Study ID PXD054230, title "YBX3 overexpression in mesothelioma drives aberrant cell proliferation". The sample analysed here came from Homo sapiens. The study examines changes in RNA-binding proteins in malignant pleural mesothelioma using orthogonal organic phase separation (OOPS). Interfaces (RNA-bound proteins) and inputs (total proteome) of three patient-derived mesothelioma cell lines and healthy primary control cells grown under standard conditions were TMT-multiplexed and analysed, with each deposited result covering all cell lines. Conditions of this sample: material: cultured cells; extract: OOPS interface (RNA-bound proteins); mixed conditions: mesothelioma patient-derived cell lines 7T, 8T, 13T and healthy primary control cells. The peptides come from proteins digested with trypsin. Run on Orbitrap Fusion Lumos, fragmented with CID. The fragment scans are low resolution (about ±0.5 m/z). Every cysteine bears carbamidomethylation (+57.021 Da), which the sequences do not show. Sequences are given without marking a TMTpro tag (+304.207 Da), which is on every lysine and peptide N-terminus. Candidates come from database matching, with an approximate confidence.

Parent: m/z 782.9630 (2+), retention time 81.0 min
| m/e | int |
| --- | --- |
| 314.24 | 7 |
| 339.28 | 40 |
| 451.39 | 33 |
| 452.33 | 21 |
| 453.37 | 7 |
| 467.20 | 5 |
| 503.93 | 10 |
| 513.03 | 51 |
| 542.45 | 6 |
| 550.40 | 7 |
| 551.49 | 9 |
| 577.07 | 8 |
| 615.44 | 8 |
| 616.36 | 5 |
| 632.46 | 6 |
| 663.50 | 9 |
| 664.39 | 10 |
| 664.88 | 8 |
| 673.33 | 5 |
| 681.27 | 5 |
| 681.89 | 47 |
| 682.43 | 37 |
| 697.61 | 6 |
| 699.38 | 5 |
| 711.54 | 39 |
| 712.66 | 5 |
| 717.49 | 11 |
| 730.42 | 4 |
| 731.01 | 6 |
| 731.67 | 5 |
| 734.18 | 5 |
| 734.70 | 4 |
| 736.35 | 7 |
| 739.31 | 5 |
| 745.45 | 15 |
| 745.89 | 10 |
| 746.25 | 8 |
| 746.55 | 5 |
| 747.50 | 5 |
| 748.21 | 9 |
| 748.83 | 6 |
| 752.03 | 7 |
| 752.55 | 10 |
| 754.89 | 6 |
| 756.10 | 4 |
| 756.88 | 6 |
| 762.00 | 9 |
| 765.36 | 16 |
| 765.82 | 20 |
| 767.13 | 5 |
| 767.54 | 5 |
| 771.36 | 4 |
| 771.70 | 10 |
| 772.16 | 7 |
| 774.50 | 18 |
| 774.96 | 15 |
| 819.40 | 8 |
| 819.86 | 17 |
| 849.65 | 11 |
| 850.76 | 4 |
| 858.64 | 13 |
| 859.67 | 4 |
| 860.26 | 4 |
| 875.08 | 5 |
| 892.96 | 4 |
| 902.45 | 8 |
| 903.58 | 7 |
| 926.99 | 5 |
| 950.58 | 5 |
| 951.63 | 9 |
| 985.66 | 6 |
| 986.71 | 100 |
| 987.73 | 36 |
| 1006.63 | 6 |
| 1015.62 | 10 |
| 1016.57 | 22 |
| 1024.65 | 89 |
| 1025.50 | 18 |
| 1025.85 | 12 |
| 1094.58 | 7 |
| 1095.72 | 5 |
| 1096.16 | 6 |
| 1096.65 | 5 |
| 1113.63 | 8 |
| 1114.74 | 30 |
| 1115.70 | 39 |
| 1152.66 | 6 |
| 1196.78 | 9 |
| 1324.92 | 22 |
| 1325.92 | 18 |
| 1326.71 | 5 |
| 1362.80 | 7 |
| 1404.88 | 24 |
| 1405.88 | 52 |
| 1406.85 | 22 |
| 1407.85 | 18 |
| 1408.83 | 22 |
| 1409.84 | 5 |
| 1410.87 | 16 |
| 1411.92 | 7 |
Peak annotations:
- 451.39: y1
- 550.40: y2
- 663.50: y3
- 849.65: y5
- 950.58: y6
- 1113.63: y7
- 615.44: b2
- 902.45: b5
- 1015.62: b6
- 1114.74: b7
- 745.45: a4
- 850.76: y5 M+1
Potential peptides:
1. FYTGELVK [90%]
Theoretical neutral mass: 1563.9158 Da
Precursor mass error: -2.8 ppm
Matched intensity: 11%
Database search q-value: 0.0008